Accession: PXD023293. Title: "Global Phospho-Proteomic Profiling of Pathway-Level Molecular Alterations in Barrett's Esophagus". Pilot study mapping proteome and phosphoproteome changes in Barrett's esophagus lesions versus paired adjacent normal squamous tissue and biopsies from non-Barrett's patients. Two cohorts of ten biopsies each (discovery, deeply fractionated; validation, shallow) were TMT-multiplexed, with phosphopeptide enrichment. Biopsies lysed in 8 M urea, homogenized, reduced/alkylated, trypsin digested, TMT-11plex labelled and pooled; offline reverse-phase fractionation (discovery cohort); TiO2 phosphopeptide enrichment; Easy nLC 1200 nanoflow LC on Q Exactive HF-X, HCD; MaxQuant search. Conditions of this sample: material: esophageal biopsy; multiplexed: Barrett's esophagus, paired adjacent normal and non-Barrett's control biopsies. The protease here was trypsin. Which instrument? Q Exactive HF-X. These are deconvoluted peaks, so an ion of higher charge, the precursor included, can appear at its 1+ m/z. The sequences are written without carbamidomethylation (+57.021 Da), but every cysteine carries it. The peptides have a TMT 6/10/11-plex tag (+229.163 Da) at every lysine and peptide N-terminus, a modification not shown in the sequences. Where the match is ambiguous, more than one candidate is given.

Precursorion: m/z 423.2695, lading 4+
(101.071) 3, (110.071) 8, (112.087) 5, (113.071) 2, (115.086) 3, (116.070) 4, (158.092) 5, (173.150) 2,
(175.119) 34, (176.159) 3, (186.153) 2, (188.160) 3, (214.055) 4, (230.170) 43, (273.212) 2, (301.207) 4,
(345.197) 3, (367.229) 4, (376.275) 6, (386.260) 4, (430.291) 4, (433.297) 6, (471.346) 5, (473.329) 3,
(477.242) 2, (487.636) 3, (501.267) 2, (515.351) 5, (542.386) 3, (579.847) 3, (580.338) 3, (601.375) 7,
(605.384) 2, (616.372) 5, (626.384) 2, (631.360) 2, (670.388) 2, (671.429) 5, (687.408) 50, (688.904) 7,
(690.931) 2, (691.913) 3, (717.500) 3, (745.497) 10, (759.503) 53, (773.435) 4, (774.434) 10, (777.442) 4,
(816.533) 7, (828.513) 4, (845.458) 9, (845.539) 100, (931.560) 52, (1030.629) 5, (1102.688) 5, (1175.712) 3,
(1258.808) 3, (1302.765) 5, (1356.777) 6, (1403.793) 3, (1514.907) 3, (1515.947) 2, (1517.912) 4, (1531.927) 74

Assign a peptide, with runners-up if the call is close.
ASKADVQKR
Assignment confidence: confident, 99%

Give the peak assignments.
175.119 [y1 +R] | 759.503 [y4 +VQK] | 301.207 [b1 +A] | 745.497 [b3 +SK] | 816.533 [b4 +A] | 931.560 [b5 +D] | 1030.629 [b6 +V] | 579.847 [b7 2+ +Q] | 1515.947 [b8 +K] | 158.092 [y1-NH3] | 515.351 [y2-NH3] | 273.212 [a1] | 717.500 [a3] | 631.360 [int SKAD] | 101.071 [imm. Q] | 112.087 [imm. R-NH3] | 230.170 [cleaved tag]

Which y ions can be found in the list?
y1 and y4.

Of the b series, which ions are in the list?
b1, b3, b4, b5, b6, b7 and b8.